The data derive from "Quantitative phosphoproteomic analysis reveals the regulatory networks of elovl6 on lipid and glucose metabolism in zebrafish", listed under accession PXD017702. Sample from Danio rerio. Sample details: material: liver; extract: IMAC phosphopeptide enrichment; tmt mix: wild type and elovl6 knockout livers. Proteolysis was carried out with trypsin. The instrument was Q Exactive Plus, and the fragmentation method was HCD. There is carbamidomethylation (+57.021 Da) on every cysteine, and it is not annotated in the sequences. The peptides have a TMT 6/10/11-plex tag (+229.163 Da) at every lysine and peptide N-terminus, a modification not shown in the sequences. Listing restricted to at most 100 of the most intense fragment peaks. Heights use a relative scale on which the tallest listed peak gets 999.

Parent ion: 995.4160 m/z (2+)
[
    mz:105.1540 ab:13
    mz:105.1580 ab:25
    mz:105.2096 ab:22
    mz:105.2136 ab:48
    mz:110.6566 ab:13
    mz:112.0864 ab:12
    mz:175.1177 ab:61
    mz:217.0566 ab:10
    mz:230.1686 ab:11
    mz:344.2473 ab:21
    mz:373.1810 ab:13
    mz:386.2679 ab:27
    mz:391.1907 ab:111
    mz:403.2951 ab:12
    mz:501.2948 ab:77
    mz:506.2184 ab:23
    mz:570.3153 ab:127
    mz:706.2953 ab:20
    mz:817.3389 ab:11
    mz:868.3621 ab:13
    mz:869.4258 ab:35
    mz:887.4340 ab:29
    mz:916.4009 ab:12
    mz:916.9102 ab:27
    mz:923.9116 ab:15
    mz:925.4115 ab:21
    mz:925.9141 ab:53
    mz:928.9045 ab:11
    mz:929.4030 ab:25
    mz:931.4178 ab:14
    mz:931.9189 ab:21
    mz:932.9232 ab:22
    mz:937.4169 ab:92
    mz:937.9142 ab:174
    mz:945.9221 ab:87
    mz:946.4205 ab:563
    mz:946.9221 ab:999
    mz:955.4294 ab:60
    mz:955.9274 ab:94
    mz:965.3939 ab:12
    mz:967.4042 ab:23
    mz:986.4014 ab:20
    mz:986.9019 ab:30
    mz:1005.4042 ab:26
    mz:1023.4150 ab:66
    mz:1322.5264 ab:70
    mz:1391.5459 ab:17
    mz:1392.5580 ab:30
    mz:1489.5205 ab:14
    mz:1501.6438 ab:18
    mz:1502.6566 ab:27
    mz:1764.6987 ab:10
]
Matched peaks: 175.1177 [y1 +R], 391.1907 [y3 +SE], 506.2184 [y4 +D], 706.2953 [y6 +AE], 1023.4150 [y9 +STE], 1489.5205 [y13], 386.2679 [b1 +R], 501.2948 [b2 +D], 967.4042 [b6], 373.1810 [y3-H2O], 1005.4042 [y9-H2O], 1391.5459 [y13-H3PO4], 570.3153 [b3-H2O], 869.4258 [b6-H3PO4], 1501.6438 [b12-H3PO4], 946.4205 [precursor-H3PO4++], 986.4014 [precursor-H2O++], 986.9019 [precursor-NH3++], 112.0864 [immonium R-NH3], 230.1686 [whole tag], 946.9221 [precursor-H3PO4++ M+1], 1502.6566 [b12-H3PO4 M+1]
Plausible peptides:
* RDSPS(+79.97)N(+0.98)STEAEDSER - 0.90
Theoretical neutral mass: 1988.8163 Da; Precursor error: +0.6 ppm; Matched intensity: 69%; From protein: Methionine--tRNA ligase, cytoplasmic (mars1, A0AB32TPL0); Organism: Danio rerio; Stretches of unproven order: S3-N6, S7-E9, A10-E11, S13-E14